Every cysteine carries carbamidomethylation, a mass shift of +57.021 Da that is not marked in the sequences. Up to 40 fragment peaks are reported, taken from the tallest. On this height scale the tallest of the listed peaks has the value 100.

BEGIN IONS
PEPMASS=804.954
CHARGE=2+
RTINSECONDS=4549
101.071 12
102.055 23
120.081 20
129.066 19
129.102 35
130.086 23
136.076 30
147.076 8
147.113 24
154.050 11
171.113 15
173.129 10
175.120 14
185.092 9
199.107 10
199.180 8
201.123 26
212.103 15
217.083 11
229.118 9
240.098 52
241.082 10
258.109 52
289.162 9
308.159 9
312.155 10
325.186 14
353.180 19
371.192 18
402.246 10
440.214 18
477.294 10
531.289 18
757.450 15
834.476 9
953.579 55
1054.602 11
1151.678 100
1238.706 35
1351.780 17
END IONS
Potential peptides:
- EQLSPTPVLLEINR	0.99
PTMs: none
Formula: C71H121N19O23
Calculated monoisotopic mass: 1607.8883 Da
Intensity explained: 66%
Source protein: Astrotactin-2 (ASTN2, O75129)
Protein's organism: Homo sapiens
Neutral mass: 1607.893 Da
Order not shown by the fragments: E1-Q2, P5-T6, P7-V8
Assigned peaks: 101.071 immonium Q; 102.055 a1+; 171.113 internal PT-CO; 173.129 internal LS-CO; 175.120 y1+; 185.092 internal SP; 199.107 internal PT; 201.123 internal LS; 240.098 b2-H2O+; 241.082 b2-NH3+; 258.109 b2+; 289.162 y2+; 353.180 b3-H2O+; 371.192 b3+; 402.246 y3+; 440.214 b4-H2O+; 477.294 y8++; 531.289 y4+; 757.450 y6+; 953.579 y8+; 1151.678 y10+; 1238.706 y11+

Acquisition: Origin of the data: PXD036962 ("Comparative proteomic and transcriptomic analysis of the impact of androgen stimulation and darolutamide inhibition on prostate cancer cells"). Source species: Homo sapiens. Conditions of this sample: strain: VCaP; material: prostate cancer cell line. Peptides were produced with trypsin as the protease. The measurements used Q Exactive Plus as the mass spectrometer and HCD for fragmentation.